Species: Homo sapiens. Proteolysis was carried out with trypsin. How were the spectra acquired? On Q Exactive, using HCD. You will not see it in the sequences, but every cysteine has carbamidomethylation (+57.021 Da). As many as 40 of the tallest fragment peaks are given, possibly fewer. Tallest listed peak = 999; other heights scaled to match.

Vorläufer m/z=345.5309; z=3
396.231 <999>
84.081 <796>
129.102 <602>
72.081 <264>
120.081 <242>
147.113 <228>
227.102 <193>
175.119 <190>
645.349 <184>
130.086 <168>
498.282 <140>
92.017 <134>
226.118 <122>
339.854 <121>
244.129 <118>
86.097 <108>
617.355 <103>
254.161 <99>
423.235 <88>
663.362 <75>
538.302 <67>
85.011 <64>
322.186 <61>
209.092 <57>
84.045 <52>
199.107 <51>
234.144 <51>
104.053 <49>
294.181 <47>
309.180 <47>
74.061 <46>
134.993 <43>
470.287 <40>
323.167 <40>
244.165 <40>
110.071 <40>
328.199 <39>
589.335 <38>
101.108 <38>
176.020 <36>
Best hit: KDPRPFFK [almost certain]
PTMs: none
Precursor error: -0.0 ppm
Cleavages seen: 4 of 7
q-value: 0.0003
Protein match: NAD-dependent protein deacetylase sirtuin-1 (SIRT1, Q96EB6)
Protein positions: 304-311
Species: Homo sapiens
Neutral mass: 1033.571 Da
Stretches of unproven order: K1-D2, P3-R4, P5-F6
Marked peaks:
y1++: 74.061
imm. K-NH3: 84.081
a1: 101.108
imm. F: 120.081
y1-H2O: 129.102
y1-NH3: 130.086
y1: 147.113
b2-H2O: 226.118
b2-NH3: 227.102
b2: 244.129
internal-PR: 254.161
y2: 294.181
precursor-NH3+++: 339.854
y6++: 396.231
internal-PRPF: 498.282
y4: 538.302
internal-PRPFF: 645.349